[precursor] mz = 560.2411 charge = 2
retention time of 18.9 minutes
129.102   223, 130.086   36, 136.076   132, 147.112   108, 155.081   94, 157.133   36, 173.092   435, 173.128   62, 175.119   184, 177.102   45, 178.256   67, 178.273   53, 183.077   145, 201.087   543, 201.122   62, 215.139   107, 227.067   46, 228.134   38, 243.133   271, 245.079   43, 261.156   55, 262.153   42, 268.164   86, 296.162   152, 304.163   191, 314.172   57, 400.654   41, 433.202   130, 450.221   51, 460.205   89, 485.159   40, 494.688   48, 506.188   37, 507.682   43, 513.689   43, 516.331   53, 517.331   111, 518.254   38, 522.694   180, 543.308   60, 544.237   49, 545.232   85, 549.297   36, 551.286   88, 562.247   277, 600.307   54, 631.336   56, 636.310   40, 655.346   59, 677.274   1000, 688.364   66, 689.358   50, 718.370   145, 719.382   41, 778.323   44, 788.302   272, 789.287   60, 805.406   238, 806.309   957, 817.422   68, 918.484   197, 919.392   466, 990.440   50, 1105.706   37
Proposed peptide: EALEDEEER (confidence 99%)
Molecular formula: C44H70N12O22; Calculated monoisotopic mass: 1118.4728 Da; Precursor error: -4.6 ppm; Share of listed intensity explained: 63%; Backbone bonds with an ion: 8 of 8; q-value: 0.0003; Organism: Mus musculus; Neutral mass: 1118.468 Da
Peak assignments:
129.102   223 n/a, 130.086   36 n/a, 136.076   132 n/a, 147.112   108 n/a, 155.081   94 n/a, 157.133   36 n/a, 173.092   435 a2, 173.128   62 n/a, 175.119   184 y1, 177.102   45 n/a, 178.256   67 n/a, 178.273   53 n/a, 183.077   145 b2-H2O, 201.087   543 b2, 201.122   62 n/a, 215.139   107 int(LE-CO), 227.067   46 int(ED-H2O), 228.134   38 n/a, 243.133   271 int(LE), 245.079   43 int(ED), 261.156   55 n/a, 262.153   42 n/a, 268.164   86 n/a, 296.162   152 b3-H2O, 304.163   191 y2, 314.172   57 b3, 400.654   41 n/a, 433.202   130 y3, 450.221   51 n/a, 460.205   89 y7^2+, 485.159   40 n/a, 494.688   48 n/a, 506.188   37 n/a, 507.682   43 n/a, 513.689   43 n/a, 516.331   53 n/a, 517.331   111 n/a, 518.254   38 n/a, 522.694   180 n/a, 543.308   60 n/a, 544.237   49 y4-H2O, 545.232   85 n/a, 549.297   36 n/a, 551.286   88 n/a, 562.247   277 y4, 600.307   54 n/a, 631.336   56 n/a, 636.310   40 n/a, 655.346   59 n/a, 677.274   1000 y5, 688.364   66 n/a, 689.358   50 n/a, 718.370   145 n/a, 719.382   41 n/a, 778.323   44 n/a, 788.302   272 y6-H2O, 789.287   60 y6-NH3, 805.406   238 n/a, 806.309   957 y6, 817.422   68 n/a, 918.484   197 n/a, 919.392   466 y7, 990.440   50 y8, 1105.706   37 n/a

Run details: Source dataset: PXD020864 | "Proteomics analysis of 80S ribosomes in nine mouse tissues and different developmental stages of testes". Material from Mus musculus was analysed. Recorded for this sample: material: testis; time: 4 weeks postnatal; extract: 80S ribosome (monosome) proteins. Enzyme: trypsin. MS instrument: Orbitrap Fusion Lumos | fragmentation: HCD.